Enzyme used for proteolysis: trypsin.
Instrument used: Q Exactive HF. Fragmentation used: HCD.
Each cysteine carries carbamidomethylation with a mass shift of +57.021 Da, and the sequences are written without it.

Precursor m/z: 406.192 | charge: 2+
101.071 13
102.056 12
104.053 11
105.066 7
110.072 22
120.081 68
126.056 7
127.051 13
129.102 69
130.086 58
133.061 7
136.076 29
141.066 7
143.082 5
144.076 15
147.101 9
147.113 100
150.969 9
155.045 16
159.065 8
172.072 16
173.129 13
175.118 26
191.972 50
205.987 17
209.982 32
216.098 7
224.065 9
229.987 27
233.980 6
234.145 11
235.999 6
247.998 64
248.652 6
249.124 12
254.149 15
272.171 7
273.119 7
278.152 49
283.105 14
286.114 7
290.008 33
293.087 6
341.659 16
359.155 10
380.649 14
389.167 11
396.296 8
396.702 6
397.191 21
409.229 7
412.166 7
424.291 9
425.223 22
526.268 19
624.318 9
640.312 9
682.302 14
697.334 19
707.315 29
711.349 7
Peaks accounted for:
* 147.113 = y1+
* 278.152 = y2+
* 425.223 = y3+
* 526.268 = y4+
* 640.312 = y5+
* 697.334 = y6+
* 172.072 = b2+
* 286.114 = b3+
* 129.102 = y1-H2O+
* 130.086 = y1-NH3+
* 155.045 = b2-NH3+
* 144.076 = a2+
* 397.191 = precursor-H2O++
* 273.119 = internal-GNT
* 104.053 = imm M
* 120.081 = imm F
Proposed peptides:
1) NGNTFMK (99%)
Modifications: none
Chemical formula: C34H54N10O11S
Calculated monoisotopic mass: 810.3694 Da
Stretches of unproven order: none